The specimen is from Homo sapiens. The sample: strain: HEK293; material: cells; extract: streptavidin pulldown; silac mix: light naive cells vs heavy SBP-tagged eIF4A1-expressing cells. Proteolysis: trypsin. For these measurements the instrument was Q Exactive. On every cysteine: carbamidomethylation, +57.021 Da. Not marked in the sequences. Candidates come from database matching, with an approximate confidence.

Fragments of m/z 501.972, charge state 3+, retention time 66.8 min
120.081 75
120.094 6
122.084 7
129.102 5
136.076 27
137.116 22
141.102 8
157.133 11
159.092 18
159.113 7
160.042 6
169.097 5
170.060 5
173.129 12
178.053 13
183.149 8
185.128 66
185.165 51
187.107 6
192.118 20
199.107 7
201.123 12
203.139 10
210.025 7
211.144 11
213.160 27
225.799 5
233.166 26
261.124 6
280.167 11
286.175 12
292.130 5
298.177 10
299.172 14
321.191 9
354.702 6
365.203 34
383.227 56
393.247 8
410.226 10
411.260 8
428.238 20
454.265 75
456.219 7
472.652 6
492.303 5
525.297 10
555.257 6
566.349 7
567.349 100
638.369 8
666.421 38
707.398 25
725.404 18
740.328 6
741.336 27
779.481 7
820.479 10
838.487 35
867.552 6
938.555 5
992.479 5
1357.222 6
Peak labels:
y1 +R[Label:13C(6)15N(4)]	185.128
y2 +T	286.175
y3 +P	383.227
y3^2	192.118
y4 +A	454.265
y5 +L	567.349
y6 +V	666.421
b3 +K[Label:13C(6)15N(2)]QY	428.238
b4 +P	525.297
b5 +I	638.369
b6 +S	725.404
b7 +L	838.487
b3-H2O	410.226
b6-H2O	707.398
b7-H2O	820.479
AP-CO internal	141.102
AP internal	169.097
IS-CO internal	173.129
PI-CO internal	183.149
LV-CO internal	185.165
PT internal	199.107
IS internal	201.123
PI internal	211.144
LV internal	213.160
YP internal	261.124
PIS-H2O internal	280.167
QY internal	292.130
PIS internal	298.177
PISL internal	411.260
Y immonium	136.076
Match: K[Label:13C(6)15N(2)]QYPISLVLAPTR[Label:13C(6)15N(4)]
How sure: 99%
Other contenders: -
Modifications: a heavy SILAC label on K1 and a heavy SILAC label on R13; Elemental formula: C57[13C]12H116N12[15N]6O18; Theoretical neutral mass: 1502.8940 Da; Share of listed intensity explained: 64%; Bonds covered: 10 of 12; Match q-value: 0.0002; Neutral mass: 1502.894 Da; Stretches of unproven order: K1-Y3